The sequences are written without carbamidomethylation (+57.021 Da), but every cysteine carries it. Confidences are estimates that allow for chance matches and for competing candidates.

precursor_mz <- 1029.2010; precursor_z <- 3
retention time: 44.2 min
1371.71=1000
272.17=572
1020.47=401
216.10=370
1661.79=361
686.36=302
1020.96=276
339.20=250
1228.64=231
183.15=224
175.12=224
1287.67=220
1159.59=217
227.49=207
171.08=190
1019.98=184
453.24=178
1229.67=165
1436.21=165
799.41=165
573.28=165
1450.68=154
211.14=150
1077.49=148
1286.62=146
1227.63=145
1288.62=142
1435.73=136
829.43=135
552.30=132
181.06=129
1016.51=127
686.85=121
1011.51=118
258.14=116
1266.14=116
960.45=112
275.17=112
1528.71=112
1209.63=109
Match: SQPLQNVSTVLQKPNPLYNQNTDMVQK selected as M+1, 0.80
Measured neutral mass: 3084.581 Da (M+1 peak)
Annotated peaks: 275.17 y2, 1077.49 y9, 1450.68 y12, 1661.79 y14, 1159.59 y20^2, 1266.14 y22^2, 216.10 b2, 258.14 y2-NH3

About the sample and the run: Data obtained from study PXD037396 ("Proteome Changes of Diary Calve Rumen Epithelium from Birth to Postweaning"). Material from Bos taurus was analysed. Experimental condition: strain: Holstein; material: rumen epithelium. Digestion protease: trypsin. The measurements used Q Exactive HF as the mass spectrometer and HCD for fragmentation.